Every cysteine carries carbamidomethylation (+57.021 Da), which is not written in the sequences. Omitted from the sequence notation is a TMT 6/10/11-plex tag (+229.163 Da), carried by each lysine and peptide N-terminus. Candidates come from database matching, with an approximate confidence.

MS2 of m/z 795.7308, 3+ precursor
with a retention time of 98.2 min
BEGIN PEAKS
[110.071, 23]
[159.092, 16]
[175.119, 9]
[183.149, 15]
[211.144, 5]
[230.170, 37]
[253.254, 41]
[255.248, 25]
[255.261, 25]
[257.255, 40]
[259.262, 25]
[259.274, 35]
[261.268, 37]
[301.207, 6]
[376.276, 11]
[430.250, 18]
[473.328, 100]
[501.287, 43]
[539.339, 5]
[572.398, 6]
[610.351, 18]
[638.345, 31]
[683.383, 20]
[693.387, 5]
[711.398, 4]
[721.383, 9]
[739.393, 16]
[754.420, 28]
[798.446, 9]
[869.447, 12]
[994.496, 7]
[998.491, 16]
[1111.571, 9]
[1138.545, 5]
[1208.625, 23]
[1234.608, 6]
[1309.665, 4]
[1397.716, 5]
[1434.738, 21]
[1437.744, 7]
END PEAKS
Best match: AEAHTWSTPIEDAPSGM(ox)LAR
Confidence: 0.90
Modifications: oxidation on M17
Bonds covered: 6 of 19
Fragment ions: {"y1": 175.12, "b1": 301.21, "b2": 430.25, "b3": 501.29, "b4": 638.35, "b5": 739.39, "y7-CH4SO": 683.38, "y8-CH4SO": 754.42, "y9-CH4SO": 869.45, "y10-CH4SO": 998.49, "y11-CH4SO": 1111.57, "y12-CH4SO": 1208.63, "y13-CH4SO": 1309.67, "b5-H2O": 721.38, "b7-H2O": 994.50, "a4": 610.35, "a5": 711.40, "imm H": 110.07, "imm W": 159.09, "whole tag": 230.17}

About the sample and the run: The sample is from Mytilus galloprovincialis. Hemolymph pools centrifuged into hemocytes and serum; urea/thiourea/CHAPS lysis, acetone precipitation, TCEP/IAA, trypsin digestion; TMT-10plex labelling (5 control, 5 infected), high-pH reversed-phase fractionation into 8 fractions; nanoLC-MS/MS on LTQ-Orbitrap Elite. Sample details: run type: fraction series; material: hemocytes; tmt mix: 5 control and 5 Vibrio splendidus infected pools; fraction: high pH fraction 4. enzyme=trypsin. Acquisition instrument: LTQ Orbitrap Elite.